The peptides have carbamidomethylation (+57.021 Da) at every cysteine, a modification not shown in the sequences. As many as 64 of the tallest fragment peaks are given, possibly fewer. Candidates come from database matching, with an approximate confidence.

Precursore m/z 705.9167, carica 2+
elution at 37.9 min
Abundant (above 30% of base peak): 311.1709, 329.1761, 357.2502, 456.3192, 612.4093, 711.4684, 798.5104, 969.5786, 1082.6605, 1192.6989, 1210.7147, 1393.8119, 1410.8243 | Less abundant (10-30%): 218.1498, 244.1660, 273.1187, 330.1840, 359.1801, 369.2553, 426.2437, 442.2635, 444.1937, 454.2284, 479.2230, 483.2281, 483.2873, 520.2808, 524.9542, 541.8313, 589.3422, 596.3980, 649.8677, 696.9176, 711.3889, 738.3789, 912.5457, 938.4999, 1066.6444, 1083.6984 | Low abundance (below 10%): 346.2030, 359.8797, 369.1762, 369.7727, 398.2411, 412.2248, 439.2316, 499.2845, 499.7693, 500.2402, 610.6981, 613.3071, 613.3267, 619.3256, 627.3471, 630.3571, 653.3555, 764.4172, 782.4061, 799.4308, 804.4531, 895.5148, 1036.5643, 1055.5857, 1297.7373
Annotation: y10 969.5786, prec 1410.8243, y11 1082.6605, y12-18 1192.6989, y3 357.2502, b3 329.1761, y8 798.5104, y7 711.4684, y4 456.3192, y12 1210.7147, y6 612.4093, b3-18 311.1709, b4 442.2635, y2 244.1660, prec-18^2 696.9176, y9 912.5457, b10-17 938.4999, y11^2 541.8313, b8-17 782.4061, b11-18 1036.5643, y13 1297.7373, y9-17 895.5148, b6 613.3267, b8 799.4308, b5 499.2845
ID: LSQIGNSVGVVLPK - 99%
PTMs: none
Elemental formula: C63H111N17O19
Matched intensity: 63%
Bonds covered: 11 of 13
Species: Caulobacter vibrioides
Residues whose order the peaks leave open: G9-V10, P13-K14

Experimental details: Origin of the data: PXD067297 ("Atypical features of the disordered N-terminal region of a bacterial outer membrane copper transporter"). The sample originates from Caulobacter vibrioides NA1000. For digestion, trypsin was used. Run on timsTOF Pro.